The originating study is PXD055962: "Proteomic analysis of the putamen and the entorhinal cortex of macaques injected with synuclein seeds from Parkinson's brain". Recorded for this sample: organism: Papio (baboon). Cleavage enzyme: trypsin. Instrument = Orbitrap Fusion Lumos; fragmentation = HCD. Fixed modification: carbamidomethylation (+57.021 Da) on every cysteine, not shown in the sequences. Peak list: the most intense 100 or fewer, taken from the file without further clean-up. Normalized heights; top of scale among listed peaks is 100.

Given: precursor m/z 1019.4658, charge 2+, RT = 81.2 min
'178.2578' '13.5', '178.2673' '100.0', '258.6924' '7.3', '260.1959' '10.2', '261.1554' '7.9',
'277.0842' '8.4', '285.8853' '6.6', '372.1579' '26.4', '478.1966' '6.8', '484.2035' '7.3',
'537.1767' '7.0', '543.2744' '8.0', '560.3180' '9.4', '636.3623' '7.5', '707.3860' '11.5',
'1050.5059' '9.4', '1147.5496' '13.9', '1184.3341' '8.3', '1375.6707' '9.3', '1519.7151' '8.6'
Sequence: ELM(ox)EGSDLNYYFNWIK
Probability: 90%
Theoretical neutral mass: 2036.9190 Da; Error: -0.9 ppm; Share of listed intensity explained: 31%; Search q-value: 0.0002; Source protein: V-type proton ATPase subunit H (ATP6V1H, A0A096NBF5); Position in protein: 154-169; Neutral mass: 2036.917 Da; Order taken from the database: E1-E4, G5-S6, D7-L8, N9-Y11, N13-W14, I15-K16
Peak labels: 260.1959 -> y2+, 372.1579 -> b3-H2O+, 560.3180 -> y4+, 707.3860 -> y5+, 1147.5496 -> y8+, 1375.6707 -> y10+, 1519.7151 -> y12+